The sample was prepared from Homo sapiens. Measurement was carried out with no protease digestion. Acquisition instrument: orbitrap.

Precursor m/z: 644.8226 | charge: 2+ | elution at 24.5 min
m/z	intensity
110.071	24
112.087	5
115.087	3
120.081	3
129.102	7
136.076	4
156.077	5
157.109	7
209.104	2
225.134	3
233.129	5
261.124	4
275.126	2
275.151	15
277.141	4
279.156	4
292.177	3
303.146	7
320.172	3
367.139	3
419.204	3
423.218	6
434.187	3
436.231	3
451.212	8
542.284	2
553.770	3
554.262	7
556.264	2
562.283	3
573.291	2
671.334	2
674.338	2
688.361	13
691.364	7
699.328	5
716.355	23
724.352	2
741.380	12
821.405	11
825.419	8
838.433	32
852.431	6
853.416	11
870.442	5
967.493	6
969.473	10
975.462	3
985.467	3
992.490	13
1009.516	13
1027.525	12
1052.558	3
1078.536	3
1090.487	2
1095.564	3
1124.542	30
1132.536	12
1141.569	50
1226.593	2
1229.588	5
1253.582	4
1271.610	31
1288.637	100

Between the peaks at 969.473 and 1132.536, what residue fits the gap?
The match is tyrosine (Y): gap 163.063, residue mass 163.063.

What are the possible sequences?
RYMPPAHRNF, very high, 99%

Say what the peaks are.
| m/z | ion |
|---|---|
| 436.231 | y3 |
| 573.291 | y4 |
| 741.380 | y6 |
| 838.433 | y7 |
| 969.473 | y8 |
| 1132.536 | y9 |
| 320.172 | b2 |
| 451.212 | b3 |
| 716.355 | b6 |
| 853.416 | b7 |
| 1009.516 | b8 |
| 562.283 | b9++ |
| 419.204 | y3-NH3 |
| 556.264 | y4-NH3 |
| 724.352 | y6-NH3 |
| 821.405 | y7-NH3 |
| 303.146 | b2-NH3 |
| 434.187 | b3-NH3 |
| 699.328 | b6-NH3 |
| 992.490 | b8-NH3 |
| 553.770 | b9-NH3++ |
| 292.177 | a2 |
| 423.218 | a3 |
| 688.361 | a6 |
| 825.419 | a7 |
| 1288.637 | precursor |
| 110.071 | imm(H) |
| 112.087 | imm(R-NH3) |
| 120.081 | imm(F) |
| 136.076 | imm(Y) |

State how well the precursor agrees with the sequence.
Theory gives m/z 644.8220; the error is then +0.9 ppm.